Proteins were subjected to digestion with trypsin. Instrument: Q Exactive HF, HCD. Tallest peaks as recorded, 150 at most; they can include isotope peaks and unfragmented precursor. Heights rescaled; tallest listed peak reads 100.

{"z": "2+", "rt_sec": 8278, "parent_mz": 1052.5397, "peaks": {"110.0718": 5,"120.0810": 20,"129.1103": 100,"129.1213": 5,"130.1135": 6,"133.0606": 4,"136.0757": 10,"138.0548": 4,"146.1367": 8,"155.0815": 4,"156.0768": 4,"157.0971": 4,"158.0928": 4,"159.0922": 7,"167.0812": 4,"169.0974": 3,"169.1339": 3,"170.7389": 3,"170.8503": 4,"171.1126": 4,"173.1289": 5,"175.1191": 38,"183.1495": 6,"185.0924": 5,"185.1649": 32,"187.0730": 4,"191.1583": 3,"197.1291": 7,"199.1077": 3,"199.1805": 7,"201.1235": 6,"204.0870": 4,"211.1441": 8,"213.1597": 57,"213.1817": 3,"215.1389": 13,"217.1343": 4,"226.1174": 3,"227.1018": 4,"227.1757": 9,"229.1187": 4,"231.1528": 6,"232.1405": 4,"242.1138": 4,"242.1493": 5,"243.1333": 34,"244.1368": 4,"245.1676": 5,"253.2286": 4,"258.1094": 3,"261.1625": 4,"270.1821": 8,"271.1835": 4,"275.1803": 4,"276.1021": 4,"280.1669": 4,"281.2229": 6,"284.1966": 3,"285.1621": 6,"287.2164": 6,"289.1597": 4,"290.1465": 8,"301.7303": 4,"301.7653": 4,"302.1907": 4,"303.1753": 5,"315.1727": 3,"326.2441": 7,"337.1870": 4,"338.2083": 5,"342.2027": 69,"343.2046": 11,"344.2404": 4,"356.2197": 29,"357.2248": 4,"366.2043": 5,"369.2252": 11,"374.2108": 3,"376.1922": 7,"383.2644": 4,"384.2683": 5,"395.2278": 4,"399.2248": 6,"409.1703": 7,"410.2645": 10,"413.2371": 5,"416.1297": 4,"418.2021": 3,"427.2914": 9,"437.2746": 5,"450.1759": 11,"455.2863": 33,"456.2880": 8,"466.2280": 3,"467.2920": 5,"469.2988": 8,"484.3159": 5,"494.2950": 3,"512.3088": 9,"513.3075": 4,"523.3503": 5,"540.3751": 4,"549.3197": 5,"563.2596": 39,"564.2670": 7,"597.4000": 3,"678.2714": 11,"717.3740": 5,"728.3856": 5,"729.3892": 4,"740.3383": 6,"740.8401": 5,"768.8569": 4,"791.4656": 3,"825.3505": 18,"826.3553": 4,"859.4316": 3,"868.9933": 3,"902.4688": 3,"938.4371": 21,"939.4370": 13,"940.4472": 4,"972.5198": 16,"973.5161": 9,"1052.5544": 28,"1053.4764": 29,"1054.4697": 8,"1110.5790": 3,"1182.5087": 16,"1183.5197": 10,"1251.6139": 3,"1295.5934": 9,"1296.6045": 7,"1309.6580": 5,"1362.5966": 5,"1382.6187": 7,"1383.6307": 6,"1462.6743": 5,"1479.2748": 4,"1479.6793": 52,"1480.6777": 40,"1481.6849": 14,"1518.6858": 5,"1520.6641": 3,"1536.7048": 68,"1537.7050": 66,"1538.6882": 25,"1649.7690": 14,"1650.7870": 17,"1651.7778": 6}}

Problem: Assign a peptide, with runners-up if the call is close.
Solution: VLELLGPSLEDLFDLC(cam)DR
ID confidence: 99%

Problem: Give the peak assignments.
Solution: 342.2027 is b3, 1536.7048 is y13, 1537.7050 is y13 13C, 213.1597 is b2, 1479.6793 is y12, 1480.6777 is y12 13C, 563.2596 is y4, 175.1191 is y1, 243.1333 is internal LE, 455.2863 is b4, 185.1649 is a2, 356.2197 is internal LEL, 938.4371 is y7, 120.0810 is imm. F, 825.3505 is y6, 1182.5087 is y9, 1481.6849 is y12 13C2, 1649.7690 is y14, 939.4370 is y7 13C, 215.1389 is internal LE-CO, 450.1759 is y3, 343.2046 is b3 13C, 1183.5197 is y9 13C, 427.2914 is a4, 1295.5934 is y10, 227.1757 is internal LL, 469.2988 is internal LELL, 456.2880 is b4 13C, 290.1465 is y2, 564.2670 is y4 13C, 199.1805 is internal LL-CO, 1382.6187 is y11, 1296.6045 is y10 13C, 740.3383 is y12²⁺, 1383.6307 is y11 13C, 201.1235 is internal SL, 338.2083 is internal LEL-H2O, 437.2746 is b4-H2O, 185.0924 is internal PS, 413.2371 is internal ELLG, 173.1289 is internal SL-CO, 740.8401 is y12²⁺ 13C, 1518.6858 is y13-H2O, 242.1138 is internal GPS, 357.2248 is internal LEL 13C, 158.0928 is y1-NH3, 768.8569 is y13²⁺, 940.4472 is y7 13C2, 155.0815 is internal GP, 826.3553 is y6 13C, 229.1187 is internal DL, 244.1368 is internal LE 13C, 157.0971 is internal PS-CO, 171.1126 is internal LG, 167.0812 is internal PS-H2O, 284.1966 is internal LLG, 791.4656 is b8-H2O